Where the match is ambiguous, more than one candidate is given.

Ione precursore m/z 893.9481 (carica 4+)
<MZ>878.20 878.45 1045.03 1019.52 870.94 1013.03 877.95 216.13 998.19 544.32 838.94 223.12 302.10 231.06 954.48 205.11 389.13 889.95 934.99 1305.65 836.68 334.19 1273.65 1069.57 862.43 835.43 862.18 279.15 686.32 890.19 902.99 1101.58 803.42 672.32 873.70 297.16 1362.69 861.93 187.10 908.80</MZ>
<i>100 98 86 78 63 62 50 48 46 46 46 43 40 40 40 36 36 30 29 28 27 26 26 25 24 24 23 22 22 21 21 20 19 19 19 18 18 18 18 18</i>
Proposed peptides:
- DDASKPVHLTC(+57.02)FIGYKAGM(+15.99)THIVREADRPGSK - good, 90%
Modifications: carbamidomethylation on C11 and oxidation on M19
Formula: C154H246N46O48S2
Theoretical neutral mass: 3571.7664 Da
Explained intensity: 72%
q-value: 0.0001
Neutral mass: 3571.763 Da
Order taken from the database: P6-L9, T10-F12, G14-Y15, G18-D27, R28-K32
Peak identities: y5 544.32; y15(2+) 835.43; y16(2+) 870.94; y17(2+) 934.99; y19(2+) 1045.03; y20(2+) 1101.58; y23(2+) 1305.65; y27(3+) 1019.52; b2 231.06; b3 302.10; b4 389.13; b12(2+) 686.32; y2-H2O 216.13; y15-CH4SO(2+) 803.42; y16-CH4SO(2+) 838.94; y16-NH3(2+) 862.43; y17-CH4SO(2+) 902.99; y19-CH4SO(2+) 1013.03; y20-CH4SO(2+) 1069.57; y23-CH4SO(2+) 1273.65; p-CH4SO(4+) 877.95; internal PVH 334.19; p-CH4SO(4+) 13C 878.20; p-CH4SO(4+) 13C2 878.45

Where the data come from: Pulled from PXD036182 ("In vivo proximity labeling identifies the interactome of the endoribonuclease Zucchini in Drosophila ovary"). Species sampled: Drosophila melanogaster. Conditions of this sample: material: ovary; genotype: transgenic Zucchini-TurboID; treatment: bait: Zucchini-TurboID; extract: streptavidin-enriched biotinylated peptides. The protease here was trypsin. Instrument: Orbitrap Eclipse; fragmentation: HCD.